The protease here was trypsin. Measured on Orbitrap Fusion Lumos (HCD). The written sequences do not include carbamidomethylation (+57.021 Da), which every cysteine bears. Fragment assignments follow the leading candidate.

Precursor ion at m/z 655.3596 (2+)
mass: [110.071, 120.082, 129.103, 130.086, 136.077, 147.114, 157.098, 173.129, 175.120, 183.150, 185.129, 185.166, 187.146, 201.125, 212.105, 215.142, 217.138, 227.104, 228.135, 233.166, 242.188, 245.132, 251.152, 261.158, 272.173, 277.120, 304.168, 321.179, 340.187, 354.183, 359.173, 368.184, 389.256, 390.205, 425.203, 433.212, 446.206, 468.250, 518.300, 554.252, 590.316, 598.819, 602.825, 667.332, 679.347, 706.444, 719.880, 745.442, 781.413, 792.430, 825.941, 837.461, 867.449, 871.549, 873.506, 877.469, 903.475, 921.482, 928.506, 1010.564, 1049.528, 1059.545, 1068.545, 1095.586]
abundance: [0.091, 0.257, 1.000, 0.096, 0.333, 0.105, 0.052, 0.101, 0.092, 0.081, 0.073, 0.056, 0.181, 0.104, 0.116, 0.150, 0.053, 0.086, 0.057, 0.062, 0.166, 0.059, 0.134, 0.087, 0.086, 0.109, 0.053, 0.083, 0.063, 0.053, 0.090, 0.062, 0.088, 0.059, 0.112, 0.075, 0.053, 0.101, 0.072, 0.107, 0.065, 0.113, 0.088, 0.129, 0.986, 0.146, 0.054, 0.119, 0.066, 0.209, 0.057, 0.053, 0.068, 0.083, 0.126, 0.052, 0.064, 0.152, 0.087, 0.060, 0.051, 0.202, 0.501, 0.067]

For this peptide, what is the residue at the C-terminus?
Lysine, symbol K.

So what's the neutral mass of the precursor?
That works out to 1308.705 Da: (m/z − 1.00728) × 2.

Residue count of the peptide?
Its length is 11 residues.

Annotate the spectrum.
- y1 +K, 147.114
- y3 +SS, 321.179
- y4 +F, 468.250
- y6 +PN, 679.347
- y7 +I, 792.430
- y8 +E, 921.482
- y9 +F, 1068.545
- y10²⁺ +K, 598.819
- b2 +LK, 242.188
- b3 +F, 389.256
- b4 +E, 518.300
- y1-H2O, 129.103
- y1-NH3, 130.086
- y10-NH3²⁺, 590.316
- EIP internal, 340.187
- PNF internal, 359.173
- FEI internal, 390.205
- PNFS internal, 446.206
- Imm-F, 120.082

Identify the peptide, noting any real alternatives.
LKFEIPNFSSK
Confidence in the match: highly likely

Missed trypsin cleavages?
1 found, after K2.

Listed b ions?
b2, b3 and b4.

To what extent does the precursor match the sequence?
Theoretical m/z 655.3612; mass error -2.4 ppm.